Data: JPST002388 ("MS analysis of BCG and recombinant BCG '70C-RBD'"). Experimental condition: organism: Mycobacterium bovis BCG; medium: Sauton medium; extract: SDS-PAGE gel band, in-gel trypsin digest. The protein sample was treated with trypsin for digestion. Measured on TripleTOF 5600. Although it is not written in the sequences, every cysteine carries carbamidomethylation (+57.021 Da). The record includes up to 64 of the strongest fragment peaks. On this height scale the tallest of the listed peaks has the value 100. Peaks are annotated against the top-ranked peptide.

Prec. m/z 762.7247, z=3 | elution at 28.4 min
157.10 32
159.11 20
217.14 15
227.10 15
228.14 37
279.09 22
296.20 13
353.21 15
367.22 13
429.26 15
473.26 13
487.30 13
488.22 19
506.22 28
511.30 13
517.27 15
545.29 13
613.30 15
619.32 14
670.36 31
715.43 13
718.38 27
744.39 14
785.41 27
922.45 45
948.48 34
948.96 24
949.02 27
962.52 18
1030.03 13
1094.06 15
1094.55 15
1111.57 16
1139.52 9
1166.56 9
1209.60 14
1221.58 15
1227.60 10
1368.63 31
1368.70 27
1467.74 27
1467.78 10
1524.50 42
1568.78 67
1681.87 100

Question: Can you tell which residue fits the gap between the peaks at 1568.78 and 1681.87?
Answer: The peaks are 113.09 apart, matching leucine or isoleucine (L/I) with residue mass 113.08.

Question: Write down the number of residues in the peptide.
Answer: A total of 21 residues.

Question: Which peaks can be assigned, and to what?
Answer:
670.36 y(6)
922.45 y(8) +HD
1221.58 y(11) +DAI
1467.74 y(13) +VF
1568.78 y(14) +T
1681.87 y(15) +I
948.48 y(17)++ +DV
1030.03 y(18)++ +Y
1094.06 y(20)++ +GA
228.14 b(3) +VGA
506.22 b(5) +YD
718.38 b(7) +VI
488.22 b(5)-H2O

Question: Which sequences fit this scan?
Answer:
- VGAYDVITVFDAIHDQAQPAR (prob. 99%)